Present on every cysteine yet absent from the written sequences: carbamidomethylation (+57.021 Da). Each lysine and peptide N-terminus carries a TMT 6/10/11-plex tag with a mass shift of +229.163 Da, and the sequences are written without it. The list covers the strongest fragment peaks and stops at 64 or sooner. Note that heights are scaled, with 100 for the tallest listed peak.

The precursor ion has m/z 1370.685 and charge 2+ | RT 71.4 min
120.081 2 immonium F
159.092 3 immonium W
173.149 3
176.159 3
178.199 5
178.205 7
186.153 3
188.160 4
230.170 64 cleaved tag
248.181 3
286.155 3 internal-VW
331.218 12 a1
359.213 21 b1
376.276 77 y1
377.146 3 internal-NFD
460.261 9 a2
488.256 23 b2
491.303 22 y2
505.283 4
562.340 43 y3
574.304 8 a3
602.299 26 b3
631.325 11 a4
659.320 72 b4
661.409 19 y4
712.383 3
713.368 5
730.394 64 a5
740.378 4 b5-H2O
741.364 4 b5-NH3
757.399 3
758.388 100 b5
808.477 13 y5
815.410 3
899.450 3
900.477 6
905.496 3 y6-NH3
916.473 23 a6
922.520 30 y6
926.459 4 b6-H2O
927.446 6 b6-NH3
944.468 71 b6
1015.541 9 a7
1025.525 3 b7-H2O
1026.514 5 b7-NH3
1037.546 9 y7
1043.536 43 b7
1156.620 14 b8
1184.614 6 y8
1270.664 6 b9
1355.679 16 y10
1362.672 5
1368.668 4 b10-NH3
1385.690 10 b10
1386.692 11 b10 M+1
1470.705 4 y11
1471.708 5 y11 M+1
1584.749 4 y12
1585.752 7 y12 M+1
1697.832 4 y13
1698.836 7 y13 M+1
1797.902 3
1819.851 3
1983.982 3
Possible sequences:
* EENGVWVLNDGNFDNFVADK, probability 0.99
Modifications: only the fixed ones | Elemental formula: C117[13C]8H184N28[15N]2O39 | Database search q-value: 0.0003 | Protein: Protein disulfide-isomerase A4 (Pdia4, P08003) | Location: 53-72 | Species: Mus musculus | Neutral mass: 2739.355 Da

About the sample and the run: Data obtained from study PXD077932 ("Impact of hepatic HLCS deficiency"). Source species: Mus musculus. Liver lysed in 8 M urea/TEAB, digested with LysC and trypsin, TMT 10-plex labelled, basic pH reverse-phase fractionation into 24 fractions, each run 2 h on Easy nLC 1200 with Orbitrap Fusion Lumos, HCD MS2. Conditions of this sample: run type: fraction series; material: liver; genotype: Hlcs floxed; time: 24 h fasted; tmt mix: eGFP-injected control and iCre-injected Hlcs liver knockout; fraction: 14. Proteolysis: trypsin. The peptide ions were fragmented by HCD; the mass spectrometer was Orbitrap Fusion Lumos.